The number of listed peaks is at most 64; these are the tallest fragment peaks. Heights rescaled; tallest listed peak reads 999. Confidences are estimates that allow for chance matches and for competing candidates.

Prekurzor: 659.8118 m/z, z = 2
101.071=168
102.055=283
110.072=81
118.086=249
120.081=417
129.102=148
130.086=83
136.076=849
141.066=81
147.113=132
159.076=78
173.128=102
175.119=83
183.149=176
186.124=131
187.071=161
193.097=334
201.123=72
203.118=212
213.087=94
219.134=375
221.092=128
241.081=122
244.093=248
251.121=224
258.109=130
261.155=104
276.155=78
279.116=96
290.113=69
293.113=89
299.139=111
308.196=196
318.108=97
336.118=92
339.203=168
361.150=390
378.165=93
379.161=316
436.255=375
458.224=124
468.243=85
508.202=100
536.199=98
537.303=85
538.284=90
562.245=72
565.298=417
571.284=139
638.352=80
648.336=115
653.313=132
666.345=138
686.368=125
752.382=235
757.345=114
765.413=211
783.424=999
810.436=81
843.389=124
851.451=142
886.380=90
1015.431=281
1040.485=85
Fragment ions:
118.086,y1+ +V
219.134,y2+ +T
686.368,y6+
783.424,y7+ +P
187.071,b2+ +AD
244.093,b3+ +G
536.199,b5+ +YE
843.389,b8+ +PPI
201.123,y2-H2O+
458.224,y4-H2O+
765.413,y7-H2O+
159.076,a2+
508.202,a5+
308.196,int(PPI)
336.118,int(DGY)
339.203,int(PIQ)
436.255,int(PPIQ)
468.243,int(PIQE)
565.298,int(PPIQE)
666.345,int(PPIQET)
101.071,immonium Q
102.055,immonium E
136.076,immonium Y
Top hit: ADGYEPPIQETV, probability 99%
Mods: none; Calculated monoisotopic mass: 1317.6089 Da; Intensity explained: 49%; Protein's organism: Dicentrarchus labrax; Stretches of unproven order: A1-D2, Y4-E5, P7-I8, Q9-E10

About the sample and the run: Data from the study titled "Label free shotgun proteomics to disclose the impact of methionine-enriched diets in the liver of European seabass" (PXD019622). The biological source of the sample is Dicentrarchus labrax. Sample conditions: material: liver; time: 85 days of feeding. Peptides were generated by digestion with trypsin. Which instrument? Q Exactive.